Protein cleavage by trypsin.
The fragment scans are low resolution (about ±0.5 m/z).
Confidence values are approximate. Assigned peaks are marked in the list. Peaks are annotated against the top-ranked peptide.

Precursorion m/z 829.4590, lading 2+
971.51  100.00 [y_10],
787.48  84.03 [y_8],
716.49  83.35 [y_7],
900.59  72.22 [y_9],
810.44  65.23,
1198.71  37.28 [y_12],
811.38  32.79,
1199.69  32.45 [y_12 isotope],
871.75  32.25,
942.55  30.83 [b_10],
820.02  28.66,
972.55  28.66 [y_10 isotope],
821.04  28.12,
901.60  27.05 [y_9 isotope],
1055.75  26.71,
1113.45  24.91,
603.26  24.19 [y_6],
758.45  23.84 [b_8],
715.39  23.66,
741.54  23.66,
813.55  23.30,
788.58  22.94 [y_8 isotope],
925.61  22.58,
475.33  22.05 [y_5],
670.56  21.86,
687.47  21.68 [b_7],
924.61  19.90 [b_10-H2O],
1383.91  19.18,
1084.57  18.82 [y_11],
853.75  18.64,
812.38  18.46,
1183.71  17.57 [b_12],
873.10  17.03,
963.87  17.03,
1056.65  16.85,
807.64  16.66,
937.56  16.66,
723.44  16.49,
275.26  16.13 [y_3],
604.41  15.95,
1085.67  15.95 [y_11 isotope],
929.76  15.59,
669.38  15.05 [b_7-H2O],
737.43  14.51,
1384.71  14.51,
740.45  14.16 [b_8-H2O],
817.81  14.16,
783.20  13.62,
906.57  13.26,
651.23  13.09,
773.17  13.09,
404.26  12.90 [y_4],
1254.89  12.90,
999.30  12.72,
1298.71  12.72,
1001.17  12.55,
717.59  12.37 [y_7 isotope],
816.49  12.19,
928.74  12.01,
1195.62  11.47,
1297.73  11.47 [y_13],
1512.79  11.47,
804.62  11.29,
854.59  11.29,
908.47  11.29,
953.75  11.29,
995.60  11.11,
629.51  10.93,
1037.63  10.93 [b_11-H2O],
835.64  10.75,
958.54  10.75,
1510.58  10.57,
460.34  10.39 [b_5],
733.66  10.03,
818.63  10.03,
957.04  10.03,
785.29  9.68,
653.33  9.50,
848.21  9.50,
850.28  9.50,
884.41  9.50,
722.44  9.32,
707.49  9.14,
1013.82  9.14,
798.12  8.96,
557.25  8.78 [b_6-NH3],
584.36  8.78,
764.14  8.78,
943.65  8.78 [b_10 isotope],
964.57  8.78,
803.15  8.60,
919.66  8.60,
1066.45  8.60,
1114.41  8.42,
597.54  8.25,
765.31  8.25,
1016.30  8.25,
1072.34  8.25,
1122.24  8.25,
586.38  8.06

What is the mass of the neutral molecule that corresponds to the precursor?
Using (m/z − 1.00728) × 2, the mass is 1656.903 Da.

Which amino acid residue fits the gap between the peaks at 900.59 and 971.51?
The gap equals 70.92 and corresponds to alanine (A), which has a residue mass of 71.04.

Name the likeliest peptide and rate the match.
STTAVNLALALQAEGAK, high, 99%

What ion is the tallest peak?
Ion: y_10. m/z: 971.51. Corresponds to the last 10 residues (ALALQAEGAK), charge 1+.